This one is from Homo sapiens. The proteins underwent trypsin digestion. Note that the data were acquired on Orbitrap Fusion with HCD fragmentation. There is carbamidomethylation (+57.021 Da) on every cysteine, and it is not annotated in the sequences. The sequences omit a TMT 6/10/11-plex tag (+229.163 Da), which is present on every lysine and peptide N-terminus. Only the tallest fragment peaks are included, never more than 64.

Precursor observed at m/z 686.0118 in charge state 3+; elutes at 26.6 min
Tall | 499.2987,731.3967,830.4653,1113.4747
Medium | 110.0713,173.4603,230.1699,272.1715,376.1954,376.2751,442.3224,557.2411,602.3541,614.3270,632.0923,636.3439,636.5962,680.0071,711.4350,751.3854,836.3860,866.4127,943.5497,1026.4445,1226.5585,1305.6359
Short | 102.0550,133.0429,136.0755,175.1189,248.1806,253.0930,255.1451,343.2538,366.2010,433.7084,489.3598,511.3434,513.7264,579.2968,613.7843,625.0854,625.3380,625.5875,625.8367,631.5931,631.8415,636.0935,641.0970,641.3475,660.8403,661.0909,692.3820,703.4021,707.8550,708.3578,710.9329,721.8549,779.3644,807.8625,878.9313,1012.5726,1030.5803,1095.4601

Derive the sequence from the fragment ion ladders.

The precursor at m/z 686.0118 with charge 3+ has a neutral mass of 2055.014 Da.

y series, reading in from the C-terminus, initial value water plus a proton (19.018):
y1 175.1189: +156.1011 = R
y2 272.1715: +97.0526 = P
y 499.2987: +227.1272 = a mass that would fit A + R, or L/I + N, or Q + V
y 614.3270: +115.0283 = maybe D
y 751.3854: +137.0584 = H
y 866.4127: +115.0273 = D
y 1026.4445: +160.0318 = C(+57.02)
y 1113.4747: +87.0302 = S
y 1226.5585: +113.0838 = L/I
What remains between the final y ion and the whole peptide (MH+)? 829.46 = residues not identified by this step

b series, N-terminal residue first, counted from a proton (1.007):
b1 343.2538: +342.2465 = L/I with the terminal +229.16
b2 442.3224: +99.0686 = V
b3 602.3541: +160.0317 = C(+57.02)
b4 731.3967: +129.0426 = E
b5 830.4653: +99.0686 = V
b6 943.5497: +113.0844 = L/I
b7 1030.5803: +87.0306 = S
b9 1305.6359: +275.0556 = a mass that would fit C(+57.02) + D

These steps get as far as LVCEVLSCDH{115.0283}{227.1272}PR, leaving the gaps open. L is written for L/I.

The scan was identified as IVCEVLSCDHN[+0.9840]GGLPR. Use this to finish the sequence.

- N[+0.9840]: calculated 115.027, observed 115.0283
- GGL: calculated 227.127, observed 227.1272
Total: 2055.008 Da calculated, 2055.014 Da from the precursor.

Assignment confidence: confident, 99%
Matched peaks: imm. E at 102.06, imm. H at 110.07, imm. C(cam) at 133.04, y1+ at 175.12, whole tag at 230.17, internal-DH at 253.09, y2-NH3+ at 255.15, y2+ at 272.17, b1+ at 343.25, y7++ at 376.20, y8++ at 433.71, b2+ at 442.32, y5+ at 499.30, y9++ at 513.73, y10++ at 557.24, b3+ at 602.35, y11++ at 613.78, y6+ at 614.33, p-H2O+++ at 680.01, a4+ at 703.40, b10++ at 721.85, b4+ at 731.40, y7+ at 751.39, b11++ at 779.36, b5+ at 830.47, b13++ at 836.39, y8+ at 866.41, b6+ at 943.55, b7-H2O+ at 1012.57, y9+ at 1026.44, b7+ at 1030.58, y10-H2O+ at 1095.46, y10+ at 1113.47, y11+ at 1226.56, b9+ at 1305.64